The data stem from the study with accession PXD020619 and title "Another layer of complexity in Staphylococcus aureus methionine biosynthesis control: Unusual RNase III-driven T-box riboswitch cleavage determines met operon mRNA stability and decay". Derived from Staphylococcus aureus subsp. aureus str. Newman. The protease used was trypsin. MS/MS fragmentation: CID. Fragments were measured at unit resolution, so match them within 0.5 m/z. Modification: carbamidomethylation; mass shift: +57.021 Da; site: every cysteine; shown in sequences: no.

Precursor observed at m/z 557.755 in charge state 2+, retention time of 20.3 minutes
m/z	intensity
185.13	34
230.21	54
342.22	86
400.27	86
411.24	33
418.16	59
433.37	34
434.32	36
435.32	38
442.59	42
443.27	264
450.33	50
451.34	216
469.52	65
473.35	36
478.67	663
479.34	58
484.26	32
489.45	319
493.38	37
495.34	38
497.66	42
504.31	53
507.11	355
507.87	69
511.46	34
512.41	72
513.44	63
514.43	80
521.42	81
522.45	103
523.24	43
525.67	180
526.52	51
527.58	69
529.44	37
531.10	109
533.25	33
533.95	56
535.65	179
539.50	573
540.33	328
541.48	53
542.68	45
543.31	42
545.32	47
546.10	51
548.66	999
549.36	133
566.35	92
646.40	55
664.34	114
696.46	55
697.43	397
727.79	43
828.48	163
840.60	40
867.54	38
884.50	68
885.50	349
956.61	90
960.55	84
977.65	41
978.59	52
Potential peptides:
1. TGAGMMDCK(+8.01)K(+8.01): almost certain, 99%
Elemental formula: C30[13C]12H75N9[15N]4O15S3
Explained intensity: 51%
Protein match: Elongation factor Ts (tsf, A6QGF7)
Protein's organism: Staphylococcus aureus
Fragment matches: [(230.21, "b3"), (400.27, "b5-H2O"), (433.37, "y3-H2O"), (443.27, "y7++"), (451.34, "y3"), (478.67, "y8++"), (507.11, "y9++"), (548.66, "precursor-H2O++"), (566.35, "y4"), (646.40, "b7-H2O"), (664.34, "b7"), (697.43, "y5"), (828.48, "y6"), (867.54, "y7-H2O"), (885.50, "y7"), (956.61, "y8"), (960.55, "b9")]